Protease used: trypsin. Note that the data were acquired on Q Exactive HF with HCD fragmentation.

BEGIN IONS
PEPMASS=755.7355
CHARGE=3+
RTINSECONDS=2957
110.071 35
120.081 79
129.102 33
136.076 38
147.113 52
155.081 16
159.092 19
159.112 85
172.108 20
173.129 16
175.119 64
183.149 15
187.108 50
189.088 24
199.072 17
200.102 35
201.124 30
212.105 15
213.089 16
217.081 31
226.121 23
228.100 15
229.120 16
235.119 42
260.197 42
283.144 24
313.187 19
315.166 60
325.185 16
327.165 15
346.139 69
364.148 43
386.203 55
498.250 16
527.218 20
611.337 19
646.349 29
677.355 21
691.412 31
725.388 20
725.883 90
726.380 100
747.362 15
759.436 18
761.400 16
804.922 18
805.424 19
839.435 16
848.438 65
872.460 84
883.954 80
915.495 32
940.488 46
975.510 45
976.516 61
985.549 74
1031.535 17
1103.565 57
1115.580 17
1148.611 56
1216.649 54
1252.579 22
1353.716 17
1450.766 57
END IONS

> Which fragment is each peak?
175.119 [y_1 +R]; 646.349 [y_6]; 759.436 [y_7 +I]; 975.510 [y_9 +SE]; 1103.565 [y_10 +Q]; 1216.649 [y_11 +L]; 1353.716 [y_12 +H]; 677.355 [y_12^2]; 1450.766 [y_13 +P]; 725.883 [y_13^2]; 761.400 [y_14^2 +A]; 804.922 [y_15^2 +S]; 848.438 [y_16^2 +S]; 883.954 [y_17^2 +A]; 940.488 [y_18^2 +L]; 187.108 [b_2 +SV]; 315.166 [b_3 +Q]; 386.203 [b_4 +A]; 839.435 [y_16-H2O^2]; 726.380 [b_8-H2O]; 1031.535 [b_11-H2O]; 159.112 [a_2]; 172.108 [internal QA-CO]; 173.129 [internal IS-CO]; 200.102 [internal QA]; 201.124 [internal IS]; 229.120 [internal LD]; 235.119 [internal PH]; 313.187 [internal QAL]; 110.071 [imm H]; 805.424 [y_15^2 iso1]

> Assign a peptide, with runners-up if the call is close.
SVQALASSAPHLQSEISGVLDR (confidence 0.99)
Likely co-fragmented peptide: DTFYIFNHVDIK (2+, m/z 756.38): 147.113 [y_1]; 217.081 [b_2]; 260.197 [y_2]; 364.148 [b_3]; 725.388 [y_6]; 872.460 [y_7]; 985.549 [y_8]; 1148.611 [y_9]